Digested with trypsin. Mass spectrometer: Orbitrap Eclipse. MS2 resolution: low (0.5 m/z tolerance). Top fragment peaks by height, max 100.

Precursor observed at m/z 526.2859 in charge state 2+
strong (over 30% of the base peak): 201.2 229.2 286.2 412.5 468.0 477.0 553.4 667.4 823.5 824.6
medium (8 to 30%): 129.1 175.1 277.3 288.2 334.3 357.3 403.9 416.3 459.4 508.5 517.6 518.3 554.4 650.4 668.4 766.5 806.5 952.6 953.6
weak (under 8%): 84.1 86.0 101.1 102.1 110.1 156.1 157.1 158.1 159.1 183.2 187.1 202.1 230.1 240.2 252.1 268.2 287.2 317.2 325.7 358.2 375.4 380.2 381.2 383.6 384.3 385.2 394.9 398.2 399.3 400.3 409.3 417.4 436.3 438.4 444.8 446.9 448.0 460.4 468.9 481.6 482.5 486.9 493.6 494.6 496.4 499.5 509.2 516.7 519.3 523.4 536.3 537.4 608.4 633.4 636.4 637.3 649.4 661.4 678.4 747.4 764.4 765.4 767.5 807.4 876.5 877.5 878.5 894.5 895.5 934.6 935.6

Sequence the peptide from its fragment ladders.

For precursor m/z 526.2859 and charge 2+: neutral mass 1050.557 Da.

y ions, from the C-terminus, starting at water plus a proton (19.018):
y1 175.1: +156.1 = R
y2 288.2: +113.1 = L/I
y3 416.3: +128.1 = K/Q
y4 553.4: +137.1 = H
y5 667.4: +114.0 = N
y6 766.5: +99.1 = V
y7 823.5: +57.0 = G
y8 952.6: +129.1 = E
Spacing between the final y ion and MH+: 99.0 = V

b series, reading in from the N-terminus, initial value a proton (1.007):
b2 229.2: +228.2 = a gap (could be D + L/I, or E + V, or M + P, or N + N, in either order)
b3 286.2: +57.0 = G
b? 636.4: +350.2 = unidentified residues
b? 764.4: +128.0 = K/Q
b? 877.5: +113.1 = L/I
Step from the last b ion to MH+ less water: 156.1 = R

For the matched peptide, VEGVNHQIR, the calculated mass is 1050.557 Da. Caveat: nothing in these steps tells L from I or K from Q.

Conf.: very high, 99%
What each peak is:
m/z 110.1: immonium H
m/z 157.1: y1-18
m/z 175.1: y1
m/z 201.2: a2
m/z 229.2: b2
m/z 268.2: b3-18
m/z 277.3: y4^2
m/z 286.2: b3
m/z 288.2: y2
m/z 334.3: y5^2
m/z 357.3: a4
m/z 399.3: y3-17
m/z 412.5: y7^2
m/z 416.3: y3
m/z 417.4: y3 M+1
m/z 468.0: y8-18^2
m/z 477.0: y8^2
m/z 517.6: p-18^2
m/z 536.3: y4-17
m/z 553.4: y4
m/z 554.4: y4 M+1
m/z 636.4: b6
m/z 637.3: b6 M+1
m/z 650.4: y5-17
m/z 667.4: y5
m/z 668.4: y5 M+1
m/z 747.4: b7-17
m/z 764.4: b7
m/z 766.5: y6
m/z 767.5: y6 M+1
m/z 806.5: y7-17
m/z 807.4: y7-17 M+1
m/z 823.5: y7
m/z 824.6: y7 M+1
m/z 877.5: b8
m/z 878.5: b8 M+1
m/z 934.6: y8-18
m/z 935.6: y8-17
m/z 952.6: y8
m/z 953.6: y8 M+1